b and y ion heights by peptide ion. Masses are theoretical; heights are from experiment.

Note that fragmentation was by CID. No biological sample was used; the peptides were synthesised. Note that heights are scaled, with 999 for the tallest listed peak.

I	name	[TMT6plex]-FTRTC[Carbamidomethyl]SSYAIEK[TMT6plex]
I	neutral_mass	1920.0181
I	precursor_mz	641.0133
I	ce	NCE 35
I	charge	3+
m/z	I(rel)	assignment
317.697	50	b3^2
368.221	50	b4^2
376.276	624	y1
377.239	125	b1
448.237	50	b5^2
478.286	125	b2
491.753	125	b6^2
505.318	999	y2
513.787	50	y7^2
535.269	200	b7^2
593.802	75	y8^2
616.800	699	b8^2
618.402	874	y3
652.319	774	b9^2
689.440	575	y4
708.861	599	b10^2
722.377	50	y10^2
772.901	674	y11^2
852.503	175	y5
895.466	75	b5
939.535	100	y6
1026.567	75	y7
1069.530	50	b7
1232.593	50	b8
1287.645	75	y9
1303.630	75	b9
1416.714	50	b10
1545.757	25	b11
$$$$

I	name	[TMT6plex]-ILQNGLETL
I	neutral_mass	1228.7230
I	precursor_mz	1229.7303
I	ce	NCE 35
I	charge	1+
m/z	I(rel)	assignment
343.254	10	b1
456.338	110	b2
584.397	210	b3
646.341	10	y6
698.440	200	b4
755.461	240	b5
774.399	20	y7
868.545	430	b6
887.483	50	y8
997.588	999	b7
1098.636	589	b8
$$$$

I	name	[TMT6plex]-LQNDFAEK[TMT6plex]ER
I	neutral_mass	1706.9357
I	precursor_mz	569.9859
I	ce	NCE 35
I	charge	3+
m/z	I(rel)	assignment
175.119	30	y1
331.213	70	y3^2
343.254	30	b1
395.735	10	y4^2
431.253	10	y5^2
471.313	30	b2
504.787	999	y6^2
562.301	10	y7^2
585.356	10	b3
683.352	40	y9^2
700.383	529	b4
702.898	60	b8^2
767.419	310	b9^2
847.451	20	b5
918.488	10	b6
1047.531	30	b7
$$$$